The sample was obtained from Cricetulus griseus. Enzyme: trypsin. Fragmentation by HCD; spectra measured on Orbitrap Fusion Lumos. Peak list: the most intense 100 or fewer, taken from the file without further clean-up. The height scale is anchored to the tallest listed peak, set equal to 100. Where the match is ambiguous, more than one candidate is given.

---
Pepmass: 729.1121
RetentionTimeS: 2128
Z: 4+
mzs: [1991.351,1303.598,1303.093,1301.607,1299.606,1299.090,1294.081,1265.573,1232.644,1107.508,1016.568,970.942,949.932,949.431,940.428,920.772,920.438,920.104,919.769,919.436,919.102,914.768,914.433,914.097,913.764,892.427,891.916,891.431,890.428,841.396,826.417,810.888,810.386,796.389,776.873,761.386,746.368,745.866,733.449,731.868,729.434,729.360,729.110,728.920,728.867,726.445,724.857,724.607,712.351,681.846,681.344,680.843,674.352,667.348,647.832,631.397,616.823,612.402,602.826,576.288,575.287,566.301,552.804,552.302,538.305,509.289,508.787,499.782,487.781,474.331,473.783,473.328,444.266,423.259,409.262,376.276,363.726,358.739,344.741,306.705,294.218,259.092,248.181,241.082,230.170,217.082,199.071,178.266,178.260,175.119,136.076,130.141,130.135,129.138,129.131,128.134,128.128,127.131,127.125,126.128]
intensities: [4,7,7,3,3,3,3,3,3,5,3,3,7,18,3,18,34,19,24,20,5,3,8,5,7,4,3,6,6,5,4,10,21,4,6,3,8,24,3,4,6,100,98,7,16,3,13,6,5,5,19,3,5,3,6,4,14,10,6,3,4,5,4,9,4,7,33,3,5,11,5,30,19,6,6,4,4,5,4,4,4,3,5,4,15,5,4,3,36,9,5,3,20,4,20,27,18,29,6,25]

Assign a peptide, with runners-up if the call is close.
1. (tmt)-K(tmt)EEEEEEEEYDEGSNPK(tmt)R - near certain

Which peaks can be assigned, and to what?
729.360 is parent 4+ isotope; 729.110 is parent 4+; 508.787 is y7 2+; 127.131 is tag reporter; 128.134 is tag reporter; 126.128 is tag reporter; 745.866 is b8 2+; 810.386 is b9 2+; 129.131 is tag reporter; 130.135 is tag reporter; 681.344 is b7 2+; 444.266 is y6 2+; 949.431 is b11 2+; 128.128 is tag reporter; 230.170 is whole tag; 616.823 is b6 2+; 724.857 is parent-NH3 4+; 612.402 is y3-NH3; 810.888 is b9 2+ isotope; 552.302 is b5 2+; 175.119 is y1; 746.368 is b8 2+ isotope; 509.289 is y7 2+ isotope; 949.932 is b11 2+ isotope; 127.125 is tag reporter; 647.832 is y9 2+; 724.607 is parent-H2O 4+; 776.873 is y11 2+; 423.259 is b3 2+; 358.739 is b2 2+; 136.076 is Imm-Y; 681.846 is b7 2+ isotope; 487.781 is b4 2+; 566.301 is y8 2+; 712.351 is y10 2+; 841.396 is y12 2+; 129.138 is tag reporter; 306.705 is y3-NH3 2+; 552.804 is b5 2+ isotope; 294.218 is b1 2+; 241.082 is EE-H2O internal; 363.726 is y4-NH3 2+; 259.092 is EE internal; 130.141 is tag reporter; 1232.644 is b6; 499.782 is y7-H2O 2+; 726.445 is y4-NH3; 940.428 is b11-H2O 2+; 891.916 is b10 2+; 1016.568 is y7